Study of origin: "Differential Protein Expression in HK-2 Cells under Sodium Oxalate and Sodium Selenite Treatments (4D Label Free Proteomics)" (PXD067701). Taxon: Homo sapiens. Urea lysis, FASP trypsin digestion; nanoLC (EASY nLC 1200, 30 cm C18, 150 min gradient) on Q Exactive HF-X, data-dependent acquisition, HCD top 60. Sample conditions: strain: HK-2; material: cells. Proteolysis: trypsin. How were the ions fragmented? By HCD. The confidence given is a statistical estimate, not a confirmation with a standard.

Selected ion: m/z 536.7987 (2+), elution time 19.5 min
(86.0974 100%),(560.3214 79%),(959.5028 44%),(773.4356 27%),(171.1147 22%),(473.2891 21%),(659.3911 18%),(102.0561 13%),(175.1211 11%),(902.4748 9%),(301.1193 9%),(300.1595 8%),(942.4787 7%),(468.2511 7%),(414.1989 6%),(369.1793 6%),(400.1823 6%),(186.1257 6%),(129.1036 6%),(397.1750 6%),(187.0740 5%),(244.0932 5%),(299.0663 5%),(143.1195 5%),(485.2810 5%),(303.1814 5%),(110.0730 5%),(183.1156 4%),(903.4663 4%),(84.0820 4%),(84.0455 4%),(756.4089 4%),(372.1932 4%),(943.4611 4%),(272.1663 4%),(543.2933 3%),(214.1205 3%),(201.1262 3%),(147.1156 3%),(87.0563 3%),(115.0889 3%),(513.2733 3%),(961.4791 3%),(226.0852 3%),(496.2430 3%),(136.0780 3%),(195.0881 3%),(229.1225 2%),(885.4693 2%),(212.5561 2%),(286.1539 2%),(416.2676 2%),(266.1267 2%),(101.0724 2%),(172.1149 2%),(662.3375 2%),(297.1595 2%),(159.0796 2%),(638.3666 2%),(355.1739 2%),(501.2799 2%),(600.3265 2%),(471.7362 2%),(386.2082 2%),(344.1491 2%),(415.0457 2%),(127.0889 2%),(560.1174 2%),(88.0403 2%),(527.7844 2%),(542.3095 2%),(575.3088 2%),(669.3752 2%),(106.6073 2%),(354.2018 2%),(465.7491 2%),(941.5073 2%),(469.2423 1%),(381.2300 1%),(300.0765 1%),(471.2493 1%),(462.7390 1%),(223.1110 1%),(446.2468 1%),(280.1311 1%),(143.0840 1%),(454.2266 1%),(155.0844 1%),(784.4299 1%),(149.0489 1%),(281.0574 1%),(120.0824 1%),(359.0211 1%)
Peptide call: IGENVSGLQR (0.99)
Mods: none | Formula: C44H77N15O16 | Monoisotopic mass: 1071.5673 Da | Precursor mass error: +14.5 ppm | Intensity explained: 76% | Bond coverage: 9 of 9 | Protein match: Coactosin-like protein (COTL1, Q14019) | Organism: Homo sapiens | Cleavage: one end was not made by the enzyme | Residues whose order the peaks leave open: none
Interpreted peaks:
175.1211	y1
303.1814	y2
416.2676	y3
473.2891	y4
560.3214	y5
659.3911	y6
773.4356	y7
902.4748	y8
959.5028	y9
171.1147	b2
300.1595	b3
414.1989	b4
513.2733	b5
286.1539	y2-NH3
542.3095	y5-H2O
543.2933	y5-NH3
756.4089	y7-NH3
942.4787	y9-NH3
471.2493	y9-H2O^2
471.7362	y9-NH3^2
397.1750	b4-NH3
496.2430	b5-NH3
143.1195	a2
272.1663	a3
386.2082	a4
485.2810	a5
159.0796	int(GE-CO)
186.1257	int(NV-CO)
187.0740	int(GE)
214.1205	int(NV)
301.1193	int(GEN)
84.0455	Imm-E-H2O
86.0974	Imm-L/I
87.0563	Imm-N
101.0724	Imm-Q
102.0561	Imm-E